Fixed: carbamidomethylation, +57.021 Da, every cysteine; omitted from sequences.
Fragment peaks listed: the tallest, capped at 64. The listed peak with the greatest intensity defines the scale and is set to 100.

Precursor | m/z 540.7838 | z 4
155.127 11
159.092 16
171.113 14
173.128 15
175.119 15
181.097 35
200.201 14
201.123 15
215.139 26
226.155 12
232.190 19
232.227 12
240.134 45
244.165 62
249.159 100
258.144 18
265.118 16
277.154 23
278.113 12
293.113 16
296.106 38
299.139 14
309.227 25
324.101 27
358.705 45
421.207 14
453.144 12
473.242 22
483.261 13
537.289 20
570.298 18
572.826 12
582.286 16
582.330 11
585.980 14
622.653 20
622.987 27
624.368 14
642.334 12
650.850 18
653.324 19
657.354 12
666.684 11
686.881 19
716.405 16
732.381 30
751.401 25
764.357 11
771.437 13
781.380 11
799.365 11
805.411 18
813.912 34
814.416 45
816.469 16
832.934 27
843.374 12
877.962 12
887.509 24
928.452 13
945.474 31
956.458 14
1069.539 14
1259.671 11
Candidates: {"YLEKYYNLKNDGRQVEK": "near certain, 99%"}
Modified residues: none
Precursor error: +2.3 ppm
Protein match: Interstitial collagenase (MMP1, P03956)
Taxon: Homo sapiens
Order not shown by the fragments: Y1-L2, N7-L8, N10-D11, G12-K17
Peak assignments: 716.405 y6 | 358.705 y6++ | 945.474 y8 +ND | 473.242 y8++ | 537.289 y9++ +K | 650.850 y11++ +NL | 732.381 y12++ +Y | 813.912 y13++ +Y | 877.962 y14++ +K | 277.154 b2 +YL | 258.144 y2-H2O | 928.452 y8-NH3 | 642.334 y11-NH3++ | 956.458 b7-H2O | 1069.539 b8-H2O | 249.159 a2 | 421.207 int EKY | 814.416 y13++ iso1

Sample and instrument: Sample species: Homo sapiens. Experimental condition: strain: MDA-MB-231; material: conditioned medium (secretome); method: SILAC, Q Exactive. The digesting enzyme was trypsin. Fragmented by HCD.